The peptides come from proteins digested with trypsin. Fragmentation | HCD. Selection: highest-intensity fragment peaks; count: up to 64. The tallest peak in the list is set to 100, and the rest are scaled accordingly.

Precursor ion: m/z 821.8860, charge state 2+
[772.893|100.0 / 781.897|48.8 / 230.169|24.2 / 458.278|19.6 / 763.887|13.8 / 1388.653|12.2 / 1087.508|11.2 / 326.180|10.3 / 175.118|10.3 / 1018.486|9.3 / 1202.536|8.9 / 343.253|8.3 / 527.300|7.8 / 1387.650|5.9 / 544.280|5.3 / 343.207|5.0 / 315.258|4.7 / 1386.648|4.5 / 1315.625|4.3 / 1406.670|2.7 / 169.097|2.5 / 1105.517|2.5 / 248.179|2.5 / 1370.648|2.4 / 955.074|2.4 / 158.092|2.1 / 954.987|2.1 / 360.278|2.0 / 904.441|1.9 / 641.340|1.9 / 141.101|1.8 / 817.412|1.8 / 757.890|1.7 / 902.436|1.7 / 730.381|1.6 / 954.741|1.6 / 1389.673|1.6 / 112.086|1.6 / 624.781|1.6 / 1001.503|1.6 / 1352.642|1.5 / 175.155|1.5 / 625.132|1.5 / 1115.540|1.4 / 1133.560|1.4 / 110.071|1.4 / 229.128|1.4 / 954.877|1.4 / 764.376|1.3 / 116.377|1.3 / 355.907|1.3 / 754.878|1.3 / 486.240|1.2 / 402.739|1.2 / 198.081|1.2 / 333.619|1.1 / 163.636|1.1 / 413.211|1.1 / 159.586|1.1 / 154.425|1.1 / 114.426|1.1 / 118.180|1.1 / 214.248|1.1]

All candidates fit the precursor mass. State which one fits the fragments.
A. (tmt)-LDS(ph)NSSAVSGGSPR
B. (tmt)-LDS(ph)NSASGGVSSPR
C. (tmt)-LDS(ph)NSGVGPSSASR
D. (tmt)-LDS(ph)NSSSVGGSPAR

Best fit: D

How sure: 99%
Ions assigned:
- R-NH3 immonium, 112.086
- internal-PA-CO, 141.101
- y1-NH3+, 158.092
- internal-PA, 169.097
- y1+, 175.118
- y2-NH3+, 229.128
- cleaved tag, 230.169
- a1+, 315.258
- y3-NH3+, 326.180
- y3+, 343.207
- b1+, 343.253
- y4-NH3+, 413.211
- b2+, 458.278
- b3-H3PO4+, 527.300
- y6+, 544.280
- b4-H3PO4+, 641.340
- y8+, 730.381
- parent-H3PO4++, 772.893
- y9+, 817.412
- b7-H3PO4+, 902.436
- y10+, 904.441
- b8-H3PO4+, 1001.503
- y11+, 1018.486
- y12-H3PO4+, 1087.508
- b10-H3PO4+, 1115.540
- y13-H3PO4+, 1202.536